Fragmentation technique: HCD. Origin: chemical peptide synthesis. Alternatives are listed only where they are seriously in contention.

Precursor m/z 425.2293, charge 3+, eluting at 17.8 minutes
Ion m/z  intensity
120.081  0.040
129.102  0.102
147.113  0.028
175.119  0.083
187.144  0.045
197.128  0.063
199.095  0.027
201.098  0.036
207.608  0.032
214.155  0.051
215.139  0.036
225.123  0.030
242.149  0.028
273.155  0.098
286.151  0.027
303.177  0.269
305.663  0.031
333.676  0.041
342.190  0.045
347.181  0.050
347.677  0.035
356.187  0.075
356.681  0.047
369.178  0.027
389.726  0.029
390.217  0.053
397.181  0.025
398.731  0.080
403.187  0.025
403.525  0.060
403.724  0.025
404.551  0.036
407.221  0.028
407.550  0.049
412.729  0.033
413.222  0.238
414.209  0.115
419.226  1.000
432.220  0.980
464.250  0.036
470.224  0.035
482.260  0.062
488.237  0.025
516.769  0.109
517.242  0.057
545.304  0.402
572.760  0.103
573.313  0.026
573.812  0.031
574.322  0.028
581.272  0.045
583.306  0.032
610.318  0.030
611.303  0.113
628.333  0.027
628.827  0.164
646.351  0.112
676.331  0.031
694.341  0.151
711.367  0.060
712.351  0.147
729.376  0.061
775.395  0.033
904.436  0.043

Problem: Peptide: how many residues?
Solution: 10 residues.

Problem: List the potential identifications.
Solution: QIKEETLEQR 0.99

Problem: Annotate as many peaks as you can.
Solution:
- y1, 175.12
- TL-28 internal, 187.14
- TL-18 internal, 197.13
- y3-18^2+, 207.61
- a2, 214.16
- TL internal, 215.14
- b2-17, 225.12
- b2, 242.15
- y4^2+, 273.16
- y2-17, 286.15
- y2, 303.18
- b5-18^2+, 305.66
- b6-18^2+, 356.19
- b6-17^2+, 356.68
- b7-18^2+, 412.73
- b7-17^2+, 413.22
- y3-18, 414.21
- p-18^3+, 419.23
- y3, 432.22
- b4-17, 482.26
- KEET internal, 488.24
- y8^2+, 516.77
- y4, 545.30
- y9^2+, 573.31
- y9^2+ iso1, 573.81
- b5-18, 610.32
- b5-17, 611.30
- b5, 628.33
- y5, 646.35
- b6-18, 711.37
- b6-17, 712.35
- b6, 729.38
- y6, 775.40
- y7, 904.44

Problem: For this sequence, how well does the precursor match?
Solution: Calc. m/z 425.2297, error -1.0 ppm.

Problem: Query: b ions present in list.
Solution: b2, b5 and b6.